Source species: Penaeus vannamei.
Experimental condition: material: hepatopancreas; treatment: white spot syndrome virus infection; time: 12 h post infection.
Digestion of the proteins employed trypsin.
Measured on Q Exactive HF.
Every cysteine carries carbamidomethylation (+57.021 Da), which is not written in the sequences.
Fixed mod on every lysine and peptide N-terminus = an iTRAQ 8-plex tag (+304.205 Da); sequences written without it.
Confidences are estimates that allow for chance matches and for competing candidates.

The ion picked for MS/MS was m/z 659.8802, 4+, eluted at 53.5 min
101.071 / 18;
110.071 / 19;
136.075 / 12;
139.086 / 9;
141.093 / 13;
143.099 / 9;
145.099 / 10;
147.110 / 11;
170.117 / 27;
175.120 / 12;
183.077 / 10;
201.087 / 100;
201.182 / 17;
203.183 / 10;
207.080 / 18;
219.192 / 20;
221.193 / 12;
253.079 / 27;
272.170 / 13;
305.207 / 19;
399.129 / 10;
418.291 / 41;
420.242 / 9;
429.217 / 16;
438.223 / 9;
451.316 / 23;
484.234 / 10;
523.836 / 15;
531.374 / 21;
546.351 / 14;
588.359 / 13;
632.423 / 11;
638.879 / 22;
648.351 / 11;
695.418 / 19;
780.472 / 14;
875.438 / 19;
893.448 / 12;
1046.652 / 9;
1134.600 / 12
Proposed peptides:
1. DLDGTSLAGLLTEGTALKPR	0.99
Elemental formula: C101[13C]14H198N30[15N]2O37
Calculated monoisotopic mass: 2635.5006 Da
Precursor error: -3.4 ppm
Explained intensity: 26%
Backbone bonds with an ion: 11 of 19
Organism: Penaeus vannamei
Precursor neutral mass: 2635.492 Da
Interpreted peaks: {"175.12": "y1", "272.17": "y2", "1046.65": "y7", "523.84": "y7++", "588.36": "y8++", "638.88": "y9++", "695.42": "y10++", "780.47": "y12++", "420.24": "b1", "648.35": "b3", "893.45": "b6", "1134.60": "b9", "875.44": "b6-H2O"}